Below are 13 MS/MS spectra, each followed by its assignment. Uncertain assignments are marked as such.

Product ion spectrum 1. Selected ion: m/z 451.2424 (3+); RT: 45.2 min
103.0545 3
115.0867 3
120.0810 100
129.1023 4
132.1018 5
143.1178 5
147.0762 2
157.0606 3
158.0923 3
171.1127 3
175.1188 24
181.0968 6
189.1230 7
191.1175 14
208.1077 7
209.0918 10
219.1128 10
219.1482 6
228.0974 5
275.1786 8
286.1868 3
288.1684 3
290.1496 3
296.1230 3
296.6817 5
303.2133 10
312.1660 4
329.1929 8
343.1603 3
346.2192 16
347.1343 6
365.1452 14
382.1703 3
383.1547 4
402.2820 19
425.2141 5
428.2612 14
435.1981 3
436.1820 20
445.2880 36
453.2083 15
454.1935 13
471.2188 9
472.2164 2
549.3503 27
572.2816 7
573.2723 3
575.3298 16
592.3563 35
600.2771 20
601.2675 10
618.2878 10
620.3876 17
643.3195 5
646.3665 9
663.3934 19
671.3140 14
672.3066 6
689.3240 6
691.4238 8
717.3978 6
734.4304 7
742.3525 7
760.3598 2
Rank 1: QPSSAFAAFVK(carb)R
Confidence in the match: highly likely, 90%
Precursor error: +0.7 ppm; Bond coverage: 7 of 11; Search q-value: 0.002; Protein: Complement C3 (C3, P01024)
Labelled peaks:
175.1188 y1 +R
346.2192 y2 +K(carb)
445.2880 y3 +V
592.3563 y4 +F
296.6817 y4^2
663.3934 y5 +A
734.4304 y6 +A
471.2188 b5
618.2878 b6 +F
689.3240 b7 +A
760.3598 b8 +A
158.0923 y1-NH3
329.1929 y2-NH3
428.2612 y3-NH3
575.3298 y4-NH3
288.1684 y4-NH3^2
646.3665 y5-NH3
717.3978 y6-NH3
208.1077 b2-H2O
209.0918 b2-NH3
296.1230 b3-NH3
382.1703 b4-H2O
383.1547 b4-NH3
453.2083 b5-H2O
454.1935 b5-NH3
600.2771 b6-H2O
671.3140 b7-H2O
742.3525 b8-H2O
191.1175 int. AF-CO
219.1128 int. AF
290.1496 int. AFA
343.1603 int. PSSA
120.0810 F immonium

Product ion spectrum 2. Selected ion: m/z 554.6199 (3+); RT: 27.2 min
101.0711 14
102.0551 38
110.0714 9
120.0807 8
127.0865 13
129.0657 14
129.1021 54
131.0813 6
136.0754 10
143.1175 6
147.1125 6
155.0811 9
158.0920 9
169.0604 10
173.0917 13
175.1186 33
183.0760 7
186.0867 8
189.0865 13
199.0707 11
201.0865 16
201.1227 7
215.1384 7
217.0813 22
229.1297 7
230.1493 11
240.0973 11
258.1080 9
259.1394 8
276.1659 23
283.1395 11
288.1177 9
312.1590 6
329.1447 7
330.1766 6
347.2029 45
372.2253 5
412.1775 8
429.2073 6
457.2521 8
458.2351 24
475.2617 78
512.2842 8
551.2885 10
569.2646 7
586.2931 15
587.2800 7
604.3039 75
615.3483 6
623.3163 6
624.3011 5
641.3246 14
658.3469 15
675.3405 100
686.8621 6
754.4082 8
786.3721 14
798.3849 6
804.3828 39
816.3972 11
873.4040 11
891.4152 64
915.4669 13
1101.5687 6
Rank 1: TKK(carb)QELSEAEQATR
Confidence in the match: more likely than not, 70%
Also possible: TK(carb)KQELSEAEQATR (less likely, 10%); KTK(carb)QELSEAEQATR (less likely, 5%)
Labelled peaks (first sequence):
175.1186 y1 +R
276.1659 y2 +T
347.2029 y3 +A
475.2617 y4 +Q
604.3039 y5 +E
675.3405 y6 +A
804.3828 y7 +E
891.4152 y8 +S
230.1493 b2 +TK
658.3469 b5 +K(carb)QE
158.0920 y1-NH3
259.1394 y2-NH3
330.1766 y3-NH3
457.2521 y4-H2O
458.2351 y4-NH3
229.1297 y4-H2O^2
586.2931 y5-H2O
587.2800 y5-NH3
786.3721 y7-H2O
873.4040 y8-H2O
512.2842 b4-NH3
641.3246 b5-NH3
754.4082 b6-NH3
155.0811 int. AT-H2O
173.0917 int. AT
183.0760 int. EA-H2O
189.0865 int. SE-CO
199.0707 int. SE-H2O
201.0865 int. EA
201.1227 int. LS
217.0813 int. SE
240.0973 int. QE-H2O
258.1080 int. QE
288.1177 int. SEA
329.1447 int. AEQ
429.2073 int. K(carb)QE
101.0711 Q immonium
102.0551 E immonium

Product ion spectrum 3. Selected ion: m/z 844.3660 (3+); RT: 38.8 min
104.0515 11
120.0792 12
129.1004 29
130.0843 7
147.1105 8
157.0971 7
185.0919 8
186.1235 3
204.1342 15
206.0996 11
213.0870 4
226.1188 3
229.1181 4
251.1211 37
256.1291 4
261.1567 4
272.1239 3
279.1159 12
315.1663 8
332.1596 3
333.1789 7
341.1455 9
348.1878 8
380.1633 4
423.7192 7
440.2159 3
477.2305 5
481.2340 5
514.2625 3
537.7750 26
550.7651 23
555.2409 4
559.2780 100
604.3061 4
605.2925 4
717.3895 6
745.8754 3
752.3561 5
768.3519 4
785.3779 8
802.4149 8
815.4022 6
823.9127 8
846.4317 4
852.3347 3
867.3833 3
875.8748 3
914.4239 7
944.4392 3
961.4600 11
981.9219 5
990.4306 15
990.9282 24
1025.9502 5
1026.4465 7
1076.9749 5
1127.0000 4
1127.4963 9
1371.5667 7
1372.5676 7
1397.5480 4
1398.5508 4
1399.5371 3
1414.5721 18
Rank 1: MFTTAPDQVDKED(cam)EDFQESNK
Confidence in the match: less likely, 15%
Also possible: MFTTAPDQVD(cam)KEDEDFQESNK (less likely, 15%); MFTTAPDQVDKE(cam)DEDFQESNK (less likely, 15%); MFTTAPD(cam)QVDKEDEDFQESNK (less likely, 10%)
Labelled peaks (first sequence):
147.1105 y1 +K
261.1567 y2 +N
348.1878 y3 +S
477.2305 y4 +E
605.2925 y5 +Q
752.3561 y6 +F
867.3833 y7 +D
990.4306 y16^2
1025.9502 y17^2 +A
1127.0000 y19^2 +TT
279.1159 b2 +MF
380.1633 b3 +T
768.3519 b13^2
130.0843 y1-NH3
875.8748 y14-NH3^2
981.9219 y16-NH3^2
251.1211 a2
341.1455 int. PDQ
440.2159 int. PDQV
555.2409 int. PDQVD
104.0515 M immonium
120.0792 F immonium
990.9282 y16^2+i
1026.4465 y17^2+i
1127.4963 y19^2+i

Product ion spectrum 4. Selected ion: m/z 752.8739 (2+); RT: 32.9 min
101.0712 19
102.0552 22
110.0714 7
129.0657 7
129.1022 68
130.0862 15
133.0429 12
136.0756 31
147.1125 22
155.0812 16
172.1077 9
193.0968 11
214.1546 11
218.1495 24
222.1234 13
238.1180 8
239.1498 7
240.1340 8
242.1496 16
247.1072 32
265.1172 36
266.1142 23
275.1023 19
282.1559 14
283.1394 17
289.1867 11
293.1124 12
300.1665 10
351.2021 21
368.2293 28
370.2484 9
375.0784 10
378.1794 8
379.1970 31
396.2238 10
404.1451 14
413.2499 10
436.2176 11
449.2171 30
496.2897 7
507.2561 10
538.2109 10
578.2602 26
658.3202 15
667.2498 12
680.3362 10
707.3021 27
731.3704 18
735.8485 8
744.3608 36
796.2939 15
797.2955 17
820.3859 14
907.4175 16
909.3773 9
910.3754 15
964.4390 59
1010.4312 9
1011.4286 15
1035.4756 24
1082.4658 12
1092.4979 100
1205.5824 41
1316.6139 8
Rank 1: (carb)-KQLGAGSIEEC(cam)AAK
Confidence in the match: more likely than not, 70%
Also possible: K(carb)QLGAGSIEEC(cam)AAK (less likely, 20%)
Protein: Plasminogen (PLG, P00747)
Labelled peaks (first sequence):
147.1125 y1 +K
218.1495 y2 +A
289.1867 y3 +A
449.2171 y4 +C(cam)
578.2602 y5 +E
707.3021 y6 +E
820.3859 y7 +I
907.4175 y8 +S
964.4390 y9 +G
1035.4756 y10 +A
1092.4979 y11 +G
1205.5824 y12 +L
172.1077 b1 +(carb)-K
300.1665 b2 +Q
413.2499 b3 +L
129.1022 y1-H2O
130.0862 y1-NH3
1316.6139 y13-NH3
658.3202 y13-H2O^2
282.1559 b2-H2O
283.1394 b2-NH3
396.2238 b3-NH3
744.3608 prec-NH3^2
129.0657 int. GA
214.1546 int. QL-CO
242.1496 int. QL
101.0712 Q immonium
102.0552 E immonium
133.0429 C(cam) immonium

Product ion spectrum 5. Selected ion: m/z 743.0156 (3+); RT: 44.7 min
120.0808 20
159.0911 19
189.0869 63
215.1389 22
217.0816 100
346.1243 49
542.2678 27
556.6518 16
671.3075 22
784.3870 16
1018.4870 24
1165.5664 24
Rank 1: SEEITTGSAWFSFLESH(cam)NK
Confidence in the match: less likely, 35%
Labelled peaks:
542.2678 y4
671.3075 y5 +E
784.3870 y6 +L
1018.4870 y8 +SF
1165.5664 y9 +F
217.0816 b2 +SE
346.1243 b3 +E
189.0869 a2
215.1389 int. IT
120.0808 F immonium
159.0911 W immonium

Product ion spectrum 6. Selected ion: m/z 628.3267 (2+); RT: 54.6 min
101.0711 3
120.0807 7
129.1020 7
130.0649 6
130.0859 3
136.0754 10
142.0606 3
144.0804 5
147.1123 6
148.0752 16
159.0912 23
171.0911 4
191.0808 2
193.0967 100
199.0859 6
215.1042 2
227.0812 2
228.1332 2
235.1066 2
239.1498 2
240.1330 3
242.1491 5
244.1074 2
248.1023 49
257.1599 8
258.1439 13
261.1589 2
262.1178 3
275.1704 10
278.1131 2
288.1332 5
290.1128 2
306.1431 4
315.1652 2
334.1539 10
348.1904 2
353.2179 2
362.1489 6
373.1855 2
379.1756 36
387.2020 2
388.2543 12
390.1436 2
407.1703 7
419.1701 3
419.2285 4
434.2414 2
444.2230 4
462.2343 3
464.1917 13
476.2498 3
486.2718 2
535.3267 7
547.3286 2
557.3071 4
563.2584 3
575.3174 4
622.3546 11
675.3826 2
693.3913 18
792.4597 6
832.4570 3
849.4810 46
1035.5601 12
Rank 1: (cam)-YWGVASFLQK
Confidence in the match: highly likely, 85%
Precursor error: -0.7 ppm; Bond coverage: 9 of 9; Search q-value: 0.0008; Protein: Retinol-binding protein 4 (RBP4, P02753)
Labelled peaks:
147.1123 y1 +K
275.1704 y2 +Q
388.2543 y3 +L
535.3267 y4 +F
622.3546 y5 +S
693.3913 y6 +A
792.4597 y7 +V
849.4810 y8 +G
1035.5601 y9 +W
407.1703 b2 +(cam)-YW
464.1917 b3 +G
563.2584 b4 +V
129.1020 y1-H2O
130.0859 y1-NH3
257.1599 y2-H2O
258.1439 y2-NH3
675.3826 y6-H2O
832.4570 y8-NH3
193.0967 a1
379.1756 a2
228.1332 int. GVA
235.1066 int. SF
242.1491 int. LQ
244.1074 int. WG
261.1589 int. FL
288.1332 int. ASF-H2O
306.1431 int. ASF
315.1652 int. GVAS
348.1904 int. SFL
419.2285 int. ASFL
476.2498 int. SFLQ
101.0711 Q immonium
120.0807 F immonium
136.0754 Y immonium
159.0912 W immonium

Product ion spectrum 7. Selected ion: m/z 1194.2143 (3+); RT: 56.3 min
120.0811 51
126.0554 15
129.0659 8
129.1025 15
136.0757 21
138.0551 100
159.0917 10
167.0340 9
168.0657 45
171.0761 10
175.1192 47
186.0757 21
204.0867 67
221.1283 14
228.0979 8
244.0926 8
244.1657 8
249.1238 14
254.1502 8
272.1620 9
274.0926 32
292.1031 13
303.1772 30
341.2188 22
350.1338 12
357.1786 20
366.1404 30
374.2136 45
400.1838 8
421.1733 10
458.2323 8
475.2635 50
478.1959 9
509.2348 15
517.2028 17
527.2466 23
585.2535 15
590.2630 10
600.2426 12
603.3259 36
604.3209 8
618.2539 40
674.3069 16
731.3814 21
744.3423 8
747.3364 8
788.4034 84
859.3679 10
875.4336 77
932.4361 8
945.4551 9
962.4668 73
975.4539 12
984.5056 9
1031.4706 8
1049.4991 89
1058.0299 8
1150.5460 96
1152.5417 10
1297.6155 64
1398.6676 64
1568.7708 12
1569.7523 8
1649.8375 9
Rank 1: unknown

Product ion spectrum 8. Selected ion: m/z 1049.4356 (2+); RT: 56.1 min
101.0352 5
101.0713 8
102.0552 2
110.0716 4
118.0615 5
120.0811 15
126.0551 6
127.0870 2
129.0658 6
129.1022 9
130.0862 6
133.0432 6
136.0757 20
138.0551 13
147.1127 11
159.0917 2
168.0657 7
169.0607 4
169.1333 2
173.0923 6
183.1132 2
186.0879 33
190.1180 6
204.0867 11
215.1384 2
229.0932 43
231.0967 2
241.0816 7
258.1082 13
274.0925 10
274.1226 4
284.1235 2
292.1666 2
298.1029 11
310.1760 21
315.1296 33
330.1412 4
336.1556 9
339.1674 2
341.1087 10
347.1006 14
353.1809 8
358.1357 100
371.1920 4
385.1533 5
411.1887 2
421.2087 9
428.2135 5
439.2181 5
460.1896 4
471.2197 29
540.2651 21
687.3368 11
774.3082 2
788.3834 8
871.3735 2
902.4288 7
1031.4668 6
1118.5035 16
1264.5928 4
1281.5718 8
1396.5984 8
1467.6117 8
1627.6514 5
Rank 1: (carb)-GQELC(cam)ADYSENTFTEYK
Confidence in the match: more likely than not, 80%
Labelled peaks:
147.1127 y1 +K
310.1760 y2 +Y
439.2181 y3 +E
540.2651 y4 +T
687.3368 y5 +F
788.3834 y6 +T
902.4288 y7 +N
1031.4668 y8 +E
1118.5035 y9 +S
1281.5718 y10 +Y
1396.5984 y11 +D
1467.6117 y12 +A
1627.6514 y13 +C(cam)
101.0352 b1 +(carb)-G
229.0932 b2 +Q
358.1357 b3 +E
471.2197 b4 +L
129.1022 y1-H2O
130.0862 y1-NH3
292.1666 y2-H2O
421.2087 y3-H2O
341.1087 b3-NH3
330.1412 a3
231.0967 int. TE
258.1082 int. QE
274.1226 int. LC(cam)
347.1006 int. C(cam)AD
353.1809 int. QEL-H2O
371.1920 int. QEL
460.1896 int. LC(cam)AD
101.0713 Q immonium
102.0552 E immonium
120.0811 F immonium
133.0432 C(cam) immonium
136.0757 Y immonium

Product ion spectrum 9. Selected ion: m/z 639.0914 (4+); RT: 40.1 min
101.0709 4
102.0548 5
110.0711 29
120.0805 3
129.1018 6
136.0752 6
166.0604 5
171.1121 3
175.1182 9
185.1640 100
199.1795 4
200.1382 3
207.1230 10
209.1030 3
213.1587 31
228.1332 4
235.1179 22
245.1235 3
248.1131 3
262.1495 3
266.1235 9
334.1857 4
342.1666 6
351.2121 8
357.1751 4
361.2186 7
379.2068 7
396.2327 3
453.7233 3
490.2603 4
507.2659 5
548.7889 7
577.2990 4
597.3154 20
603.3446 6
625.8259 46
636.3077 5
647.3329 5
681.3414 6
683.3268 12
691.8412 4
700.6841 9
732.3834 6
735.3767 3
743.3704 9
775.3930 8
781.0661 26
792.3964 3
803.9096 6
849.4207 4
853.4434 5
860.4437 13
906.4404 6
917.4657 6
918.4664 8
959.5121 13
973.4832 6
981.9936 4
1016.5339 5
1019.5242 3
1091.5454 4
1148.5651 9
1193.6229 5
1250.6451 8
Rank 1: VILGAHQEVNLEPH(cam)VQEIEVSR
Confidence in the match: about even, 55%
Also possible: VILGAHQEVNLE(cam)PHVQEIEVSR (less likely, 15%)
Labelled peaks (first sequence):
175.1182 y1 +R
262.1495 y2 +S
361.2186 y3 +V
490.2603 y4 +E
603.3446 y5 +I
732.3834 y6 +E
860.4437 y7 +Q
959.5121 y8 +V
577.2990 y9^2 +H(cam)
1250.6451 y10 +P
625.8259 y10^2
803.9096 y13^2 +NLE
853.4434 y14^2 +V
981.9936 y16^2 +QE
700.6841 y17^3 +H
743.3704 y19^3 +GA
781.0661 y20^3 +L
213.1587 b2 +VI
245.1235 y2-NH3
681.3414 y11-H2O^2
973.4832 y16-NH3^2
185.1640 a2
171.1121 int. LG
200.1382 int. NL-CO
209.1030 int. AH
228.1332 int. NL
266.1235 int. HQ
357.1751 int. QEV
379.2068 int. LGAH
101.0709 Q immonium
102.0548 E immonium
110.0711 H immonium

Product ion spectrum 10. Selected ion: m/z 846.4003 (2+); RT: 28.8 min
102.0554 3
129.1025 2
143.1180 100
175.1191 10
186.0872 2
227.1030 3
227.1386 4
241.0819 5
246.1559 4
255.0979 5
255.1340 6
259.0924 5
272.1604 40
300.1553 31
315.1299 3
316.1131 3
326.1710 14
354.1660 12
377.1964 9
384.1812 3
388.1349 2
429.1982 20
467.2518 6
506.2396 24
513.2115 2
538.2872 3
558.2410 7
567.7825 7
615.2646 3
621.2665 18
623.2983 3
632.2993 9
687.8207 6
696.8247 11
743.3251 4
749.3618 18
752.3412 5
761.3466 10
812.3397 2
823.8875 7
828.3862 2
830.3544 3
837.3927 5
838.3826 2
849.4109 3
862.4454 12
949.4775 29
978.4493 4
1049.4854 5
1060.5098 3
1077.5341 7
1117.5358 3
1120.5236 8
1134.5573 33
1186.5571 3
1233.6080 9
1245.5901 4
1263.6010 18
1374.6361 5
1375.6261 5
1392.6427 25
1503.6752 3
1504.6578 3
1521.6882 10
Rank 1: (cam)-LEEEGQSLKDEMAR
Confidence in the match: more likely than not, 75%
Labelled peaks:
175.1191 y1 +R
246.1559 y2 +A
377.1964 y3 +M
506.2396 y4 +E
621.2665 y5 +D
749.3618 y6 +K
862.4454 y7 +L
949.4775 y8 +S
1077.5341 y9 +Q
1134.5573 y10 +G
567.7825 y10^2
1263.6010 y11 +E
632.2993 y11^2
1392.6427 y12 +E
696.8247 y12^2
1521.6882 y13 +E
761.3466 y13^2
300.1553 b2 +(cam)-LE
429.1982 b3 +E
558.2410 b4 +E
615.2646 b5 +G
743.3251 b6 +Q
830.3544 b7 +S
1186.5571 b10 +LKD
1060.5098 y9-NH3
1117.5358 y10-NH3
1245.5901 y11-H2O
623.2983 y11-H2O^2
1374.6361 y12-H2O
1375.6261 y12-NH3
687.8207 y12-H2O^2
1503.6752 y13-H2O
1504.6578 y13-NH3
752.3412 y13-H2O^2
812.3397 b7-H2O
143.1180 a1
272.1604 a2
837.3927 prec-H2O^2
186.0872 int. GQ
241.0819 int. EE-H2O
259.0924 int. EE
315.1299 int. EGQ
316.1131 int. EEG
388.1349 int. EEE
102.0554 E immonium

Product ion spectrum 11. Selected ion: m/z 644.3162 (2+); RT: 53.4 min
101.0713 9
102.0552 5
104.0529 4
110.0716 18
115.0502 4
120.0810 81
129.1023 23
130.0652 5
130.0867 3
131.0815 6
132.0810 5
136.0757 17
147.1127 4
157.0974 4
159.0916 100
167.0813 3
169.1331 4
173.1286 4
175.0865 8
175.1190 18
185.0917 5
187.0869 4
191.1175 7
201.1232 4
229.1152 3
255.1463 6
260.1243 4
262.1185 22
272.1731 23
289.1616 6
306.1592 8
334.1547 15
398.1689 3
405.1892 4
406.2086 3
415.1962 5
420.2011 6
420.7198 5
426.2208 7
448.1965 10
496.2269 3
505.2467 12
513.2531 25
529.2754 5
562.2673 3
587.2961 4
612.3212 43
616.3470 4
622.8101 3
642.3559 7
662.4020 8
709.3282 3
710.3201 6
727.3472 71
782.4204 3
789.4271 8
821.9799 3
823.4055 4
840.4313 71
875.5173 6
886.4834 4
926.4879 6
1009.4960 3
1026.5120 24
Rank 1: (carb)-AFWLDVSHNR
Confidence in the match: highly likely, 85%
Precursor error: +1.7 ppm; Bond coverage: 9 of 9; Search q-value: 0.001; Protein: Insulin-like growth factor-binding protein complex acid labile subunit (IGFALS, P35858)
Labelled peaks:
175.1190 y1 +R
289.1616 y2 +N
426.2208 y3 +H
513.2531 y4 +S
612.3212 y5 +V
727.3472 y6 +D
840.4313 y7 +L
420.7198 y7^2
1026.5120 y8 +W
587.2961 y9^2 +F
115.0502 b1 +(carb)-A
262.1185 b2 +F
448.1965 b3 +W
496.2269 y4-NH3
710.3201 y6-NH3
823.4055 y7-NH3
505.2467 y8-NH3^2
420.2011 a3
306.1592 int. FW-CO
334.1547 int. FW
415.1962 int. WLD
562.2673 int. FWLD
110.0716 H immonium
120.0810 F immonium
159.0916 W immonium

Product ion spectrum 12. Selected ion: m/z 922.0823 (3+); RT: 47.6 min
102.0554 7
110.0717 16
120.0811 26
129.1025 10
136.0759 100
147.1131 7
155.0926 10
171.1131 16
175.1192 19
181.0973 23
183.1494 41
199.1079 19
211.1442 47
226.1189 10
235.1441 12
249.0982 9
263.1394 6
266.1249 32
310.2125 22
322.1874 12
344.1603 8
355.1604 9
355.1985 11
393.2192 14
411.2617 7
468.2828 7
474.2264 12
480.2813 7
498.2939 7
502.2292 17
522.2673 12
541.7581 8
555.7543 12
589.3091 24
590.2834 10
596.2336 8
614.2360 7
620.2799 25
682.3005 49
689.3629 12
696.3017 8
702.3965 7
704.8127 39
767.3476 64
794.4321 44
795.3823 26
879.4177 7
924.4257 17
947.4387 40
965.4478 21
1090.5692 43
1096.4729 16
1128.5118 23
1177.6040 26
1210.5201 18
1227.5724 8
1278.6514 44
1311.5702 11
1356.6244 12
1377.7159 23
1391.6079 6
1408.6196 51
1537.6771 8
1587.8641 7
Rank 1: HQPQEFPTYVEPTND(cam)EIC(cam)EAFR
Confidence in the match: more likely than not, 75%
Labelled peaks:
175.1192 y1 +R
322.1874 y2 +F
522.2673 y4 +EA
682.3005 y5 +C(cam)
795.3823 y6 +I
924.4257 y7 +E
1096.4729 y8 +D(cam)
1210.5201 y9 +N
1311.5702 y10 +T
1408.6196 y11 +P
704.8127 y11^2
266.1249 b2 +HQ
620.2799 b5 +PQE
767.3476 b6 +F
965.4478 b8 +PT
1128.5118 b9 +Y
1227.5724 b10 +V
1356.6244 b11 +E
696.3017 y11-NH3^2
249.0982 b2-NH3
947.4387 b8-H2O
474.2264 b8-H2O^2
555.7543 b9-H2O^2
171.1131 int. PT-CO
181.0973 int. PT-H2O
199.1079 int. PT
226.1189 int. QP
235.1441 int. YV-CO
263.1394 int. YV
355.1604 int. PQE
502.2292 int. PQEF
590.2834 int. PTYVE
102.0554 E immonium
110.0717 H immonium
120.0811 F immonium
136.0759 Y immonium

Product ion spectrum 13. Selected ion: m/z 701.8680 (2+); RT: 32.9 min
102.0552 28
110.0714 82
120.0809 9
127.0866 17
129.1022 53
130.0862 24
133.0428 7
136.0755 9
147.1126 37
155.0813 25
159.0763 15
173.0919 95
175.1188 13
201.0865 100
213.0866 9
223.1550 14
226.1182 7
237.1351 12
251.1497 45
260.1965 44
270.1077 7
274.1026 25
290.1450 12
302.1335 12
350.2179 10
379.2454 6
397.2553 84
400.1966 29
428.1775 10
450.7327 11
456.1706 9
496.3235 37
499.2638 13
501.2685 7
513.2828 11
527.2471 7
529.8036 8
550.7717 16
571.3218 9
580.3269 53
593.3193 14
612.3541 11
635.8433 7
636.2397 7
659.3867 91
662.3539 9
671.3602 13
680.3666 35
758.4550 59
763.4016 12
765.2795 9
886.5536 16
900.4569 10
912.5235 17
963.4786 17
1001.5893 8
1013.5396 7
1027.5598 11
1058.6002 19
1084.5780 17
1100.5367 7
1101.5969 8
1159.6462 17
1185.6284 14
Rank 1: none found

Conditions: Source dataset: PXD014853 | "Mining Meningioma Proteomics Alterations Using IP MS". Source species: Homo sapiens. Tumor tissue lysate precleared on Protein G beads, immunoprecipitated with antibody-conjugated beads against ANXA2, complex separated by SDS-PAGE, trypsin digested; LC-MS/MS on Q Exactive Orbitrap, analyzed in Proteome Discoverer. Protein cleavage by trypsin. Tandem mass spectra were obtained on Q Exactive by means of HCD fragmentation.